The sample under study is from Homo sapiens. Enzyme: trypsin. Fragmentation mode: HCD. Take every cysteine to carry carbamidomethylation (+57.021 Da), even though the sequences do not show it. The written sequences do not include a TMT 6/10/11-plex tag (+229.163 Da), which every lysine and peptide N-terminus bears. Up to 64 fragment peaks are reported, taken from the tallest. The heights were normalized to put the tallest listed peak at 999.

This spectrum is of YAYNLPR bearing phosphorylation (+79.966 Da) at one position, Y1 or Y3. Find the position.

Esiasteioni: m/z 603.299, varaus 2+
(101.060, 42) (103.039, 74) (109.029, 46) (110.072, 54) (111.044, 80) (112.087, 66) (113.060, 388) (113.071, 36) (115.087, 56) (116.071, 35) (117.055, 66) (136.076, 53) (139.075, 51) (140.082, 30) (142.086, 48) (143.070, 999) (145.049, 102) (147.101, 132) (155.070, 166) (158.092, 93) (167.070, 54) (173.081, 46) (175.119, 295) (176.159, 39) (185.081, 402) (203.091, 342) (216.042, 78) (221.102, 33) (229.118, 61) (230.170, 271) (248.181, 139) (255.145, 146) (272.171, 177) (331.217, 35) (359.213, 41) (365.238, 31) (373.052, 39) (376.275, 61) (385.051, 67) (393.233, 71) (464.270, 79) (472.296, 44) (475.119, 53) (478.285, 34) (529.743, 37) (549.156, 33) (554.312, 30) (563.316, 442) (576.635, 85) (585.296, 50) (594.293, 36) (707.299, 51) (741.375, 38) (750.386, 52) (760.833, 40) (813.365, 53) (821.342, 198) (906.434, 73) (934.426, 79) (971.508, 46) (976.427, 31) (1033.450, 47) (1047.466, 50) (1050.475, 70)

Y3 carries the modification: YAY[Phospho]NLPR. b1 at 393.233, b2 at 464.270 and y6 at 813.365: consistent with Y3, not with Y1.

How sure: confident
Fragment annotation:
y1: 175.119
y2: 272.171
y6: 813.365
b1: 393.233
b2: 464.270
b3: 707.299
b4: 821.342
b5: 934.426
y1-NH3: 158.092
y2-NH3: 255.145
a1: 365.238
a5: 906.434
prec-H3PO4^2+: 554.312
prec-H2O^2+: 594.293
R-NH3 immonium: 112.087
Y immonium: 136.076
Y(ph) immonium: 216.042
intact tag: 230.170